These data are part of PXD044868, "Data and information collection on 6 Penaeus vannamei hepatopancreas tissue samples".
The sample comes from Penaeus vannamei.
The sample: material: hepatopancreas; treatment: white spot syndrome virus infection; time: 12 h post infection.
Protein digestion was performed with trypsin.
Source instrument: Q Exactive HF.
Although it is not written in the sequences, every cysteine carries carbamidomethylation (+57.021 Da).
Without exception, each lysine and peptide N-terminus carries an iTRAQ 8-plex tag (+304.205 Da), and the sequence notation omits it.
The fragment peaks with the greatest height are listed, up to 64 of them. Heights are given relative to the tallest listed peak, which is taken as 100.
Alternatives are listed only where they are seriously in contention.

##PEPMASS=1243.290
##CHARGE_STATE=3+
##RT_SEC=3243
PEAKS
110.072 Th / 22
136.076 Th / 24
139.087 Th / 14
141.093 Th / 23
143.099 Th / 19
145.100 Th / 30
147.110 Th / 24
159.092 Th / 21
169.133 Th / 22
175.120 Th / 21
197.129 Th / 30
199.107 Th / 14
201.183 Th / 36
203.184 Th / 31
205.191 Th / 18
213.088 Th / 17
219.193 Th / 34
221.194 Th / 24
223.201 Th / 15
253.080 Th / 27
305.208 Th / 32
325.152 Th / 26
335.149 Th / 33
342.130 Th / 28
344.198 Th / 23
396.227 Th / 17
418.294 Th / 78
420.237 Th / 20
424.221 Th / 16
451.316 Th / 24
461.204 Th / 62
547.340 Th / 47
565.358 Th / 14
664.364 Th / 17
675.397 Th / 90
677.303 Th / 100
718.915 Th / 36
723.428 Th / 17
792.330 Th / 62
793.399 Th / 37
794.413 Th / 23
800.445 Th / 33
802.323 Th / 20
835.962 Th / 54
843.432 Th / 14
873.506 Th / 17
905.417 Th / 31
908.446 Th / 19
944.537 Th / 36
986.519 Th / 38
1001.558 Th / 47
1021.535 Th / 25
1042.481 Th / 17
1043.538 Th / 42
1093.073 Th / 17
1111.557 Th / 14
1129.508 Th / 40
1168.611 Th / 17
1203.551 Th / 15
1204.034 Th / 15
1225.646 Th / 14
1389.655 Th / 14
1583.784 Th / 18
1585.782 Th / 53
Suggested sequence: LEQPTAGPGSPDEPTFDVPVFISHLN[Deamidated]NVECR
Certainty: fairly confident, 85%
Alternative assignments: none in contention
Calculated mass: 3726.8142 Da; Share of listed intensity explained: 53%
Annotated peaks: 110.07 = Imm-H, 169.13 = int(VP-CO), 175.12 = y1, 197.13 = int(VP), 199.11 = int(PT), 213.09 = int(PD), 335.15 = y2, 342.13 = int(PDE), 344.20 = int(PVF), 418.29 = b1, 424.22 = int(PTAGP), 461.20 = int(PTFD), 547.34 = b2, 675.40 = b3, 677.30 = y5, 792.33 = y6, 793.40 = y13²⁺, 873.51 = b5, 905.42 = y7, 944.54 = b6, 1001.56 = b7, 1042.48 = y8, 1129.51 = y9, 1225.65 = b10-NH3, 1389.66 = y11, 1583.78 = b13, 1585.78 = y13